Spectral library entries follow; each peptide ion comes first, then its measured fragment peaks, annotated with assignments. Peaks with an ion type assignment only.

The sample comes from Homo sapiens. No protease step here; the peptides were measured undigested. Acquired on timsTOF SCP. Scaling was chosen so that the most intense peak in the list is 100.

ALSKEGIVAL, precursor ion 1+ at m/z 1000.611
300.158 7 internal EGI
399.226 6 internal EGIV
400.251 8 b4
428.249 11 internal KEGI
511.286 28 b5-H2O
529.297 32 b5
558.327 12 a6
568.314 12 b6-H2O
583.343 6 y6-H2O
586.320 52 b6
671.409 46 a7
681.397 20 b7-H2O
699.404 100 b7
729.449 12 y7
770.475 32 a8
798.472 37 b8
816.478 8 y8
869.514 32 b9
P(correct): 99%

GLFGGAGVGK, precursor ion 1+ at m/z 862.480
303.204 4 y3
342.216 14 y4-H2O
360.228 54 y4
431.264 29 y5
432.262 6 y5 13C
475.270 17 a6
488.288 33 y6
503.265 22 b6
532.289 25 a7
542.270 22 b7-H2O
545.307 100 y7
560.284 53 b7
631.360 67 a8
641.344 38 b8-H2O
659.353 47 b8
688.374 6 a9
692.376 89 y8
716.373 9 b9
805.467 15 y9
844.475 41 parent-H2O
P(correct): 99%